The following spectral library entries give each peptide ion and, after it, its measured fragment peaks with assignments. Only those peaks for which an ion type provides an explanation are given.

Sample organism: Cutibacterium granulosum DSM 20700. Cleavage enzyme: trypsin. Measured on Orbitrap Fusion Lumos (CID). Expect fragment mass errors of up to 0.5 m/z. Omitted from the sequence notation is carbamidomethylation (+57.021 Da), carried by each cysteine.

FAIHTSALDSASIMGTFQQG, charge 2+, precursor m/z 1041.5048
[637.3 25] (y6)
[728.5 27] (b7)
[768.4 100] (y7)
[769.4 50] (y7 13C)
[841.6 32] (b8)
[881.7 27] (y8)
[956.4 30] (b9)
[968.6 33] (y9)
[1096.6 34] (b11-H2O)
[1097.7 19] (b11-H2O 13C)
[1114.5 37] (b11)
[1115.6 21] (b11 13C)
[1126.7 16] (y11)
[1201.7 20] (b12)
[1241.7 21] (y12)
[1296.8 69] (b13-H2O)
[1297.7 60] (b13-H2O 13C)
[1314.8 66] (b13)
[1315.8 38] (b13 13C)
[1445.8 83] (b14)
[1446.8 71] (b14 13C)
[1603.9 21] (b16)
[1604.9 17] (b16 13C)
[1750.9 32] (y17)
Confidence: firm

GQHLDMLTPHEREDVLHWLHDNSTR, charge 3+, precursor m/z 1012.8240
[323.1 20] (b3)
[436.2 16] (b4)
[477.2 66] (y4)
[551.3 29] (b5)
[592.4 34] (y5)
[682.4 29] (b6)
[729.3 61] (y6)
[730.4 15] (y6 13C)
[795.5 99] (b7)
[796.5 26] (b7 13C)
[842.4 60] (y7)
[843.6 26] (y7 13C)
[889.7 42] (y14++)
[896.5 56] (b8)
[897.5 14] (b8 13C)
[936.8 41] (b16++)
[951.4 49] (y23+++)
[954.1 12] (y15++)
[1005.2 24] (b17++)
[1028.6 51] (y8)
[1029.6 26] (y8 13C)
[1071.3 100] (y17++)
[1098.5 39] (b18++)
[1113.5 13] (b10-NH3)
[1121.8 54] (y18++)
[1154.8 23] (b19++)
[1165.6 25] (y9)
[1166.6 23] (y9 13C)
[1223.3 25] (b20++)
[1231.6 38] (a11)
[1243.9 94] (y20++)
[1259.7 12] (b11)
[1278.7 15] (y10)
[1281.0 55] (b21++)
[1301.4 49] (y21++)
[1348.9 12] (y22-H2O++)
[1358.0 51] (y22++)
[1377.7 20] (y11)
[1378.8 16] (y11 13C)
[1426.5 13] (y23++)
[1659.9 20] (b14)
[1759.0 14] (b15)
[1759.9 14] (b15 13C)
[1872.0 12] (b16)
Confidence: firm

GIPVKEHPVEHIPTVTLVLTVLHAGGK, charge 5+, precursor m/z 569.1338
[171.1 8] (b2)
[235.2 70] (y5++)
[448.5 7] (y9++)
[469.4 10] (y5)
[503.0 35] (y15+++)
[554.3 32] (y11++)
[582.5 10] (y6)
[668.9 100] (b12++)
[753.4 16] (y15++)
[768.1 16] (b14++)
[782.6 10] (y8)
[895.6 14] (y9)
Confidence: firm

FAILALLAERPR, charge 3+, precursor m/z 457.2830
[191.1 17] (a2)
[219.1 27] (b2)
[332.2 11] (b3)
[384.8 4] (y10+++)
[428.0 7] (y7++)
[445.3 5] (b4)
[446.3 2] (b4 13C)
[463.5 23] (y8++)
[516.3 2] (b5)
[520.1 48] (y9++)
[576.5 100] (y10++)
[612.1 14] (y11++)
[629.4 1] (b6)
Confidence: firm

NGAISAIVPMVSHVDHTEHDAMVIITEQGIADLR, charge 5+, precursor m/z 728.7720
[243.1 27] (b3)
[288.2 27] (y2)
[328.2 10] (a4)
[356.3 33] (b4)
[403.2 48] (y3)
[443.2 14] (b5)
[474.3 70] (y4)
[475.4 14] (y4 13C)
[587.3 74] (y5)
[588.3 13] (y5 13C)
[644.4 100] (y6)
[645.3 23] (y6 13C)
[772.4 70] (y7)
[773.5 20] (y7 13C)
[884.4 7] (y8-NH3)
[936.5 10] (b10-H2O)
[1002.7 17] (y9)
Confidence: firm

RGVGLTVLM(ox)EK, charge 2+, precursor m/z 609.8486
[258.2 44] (y2-H2O)
[276.2 24] (y2)
[285.2 54] (a3)
[423.2 31] (y3)
[483.3 29] (b5)
[536.4 25] (y4)
[584.5 37] (b6)
[601.0 100] (p-H2O++)
[655.4 51] (a7)
[683.4 36] (b7)
[684.4 18] (b7 13C)
[796.6 69] (b8)
[797.5 32] (b8 13C)
[943.6 60] (b9)
[944.5 16] (b9 13C)
[1072.7 44] (b10)
[1073.6 26] (b10 13C)
Confidence: firm